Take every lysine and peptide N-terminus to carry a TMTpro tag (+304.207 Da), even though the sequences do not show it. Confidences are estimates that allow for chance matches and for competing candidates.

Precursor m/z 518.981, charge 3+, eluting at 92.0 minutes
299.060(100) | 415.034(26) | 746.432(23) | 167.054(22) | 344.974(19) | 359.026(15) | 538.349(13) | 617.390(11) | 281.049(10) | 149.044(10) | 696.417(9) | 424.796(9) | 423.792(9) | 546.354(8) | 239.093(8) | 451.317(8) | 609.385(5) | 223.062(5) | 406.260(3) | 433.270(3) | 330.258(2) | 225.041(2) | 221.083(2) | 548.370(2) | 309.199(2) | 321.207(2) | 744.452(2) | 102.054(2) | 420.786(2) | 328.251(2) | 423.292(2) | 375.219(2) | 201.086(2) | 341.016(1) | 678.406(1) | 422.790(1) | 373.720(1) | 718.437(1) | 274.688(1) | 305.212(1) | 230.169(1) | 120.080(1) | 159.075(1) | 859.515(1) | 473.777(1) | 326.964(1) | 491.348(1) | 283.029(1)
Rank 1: GALAEISASK - almost certain
Mods: only the fixed ones
Molecular formula: C56[13C]14H121N13[15N]4O21
Calculated monoisotopic mass: 1553.9274 Da
Bond coverage: 8 of 9
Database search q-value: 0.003
Observed mass: 1553.921 Da
Cleavage: one end was not made by the enzyme
Ions assigned: {"imm. E": 102.054, "intact tag": 305.212, "b2": 433.270, "y1": 451.317, "y2": 538.349, "b3": 546.354, "y3": 609.385, "b4": 617.390, "y4-H2O": 678.406, "y4": 696.417, "a5": 718.437, "b5": 746.432, "b6": 859.515}

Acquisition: Phosphoproteomics runs (pSer/pThr/pTyr) of TMT-labelled multiplexed samples, acquired in several TMT batches, each fractionated before LC-MS. Recorded for this sample: fraction: 7. Protease for the digest: trypsin. Method used for fragmentation: HCD.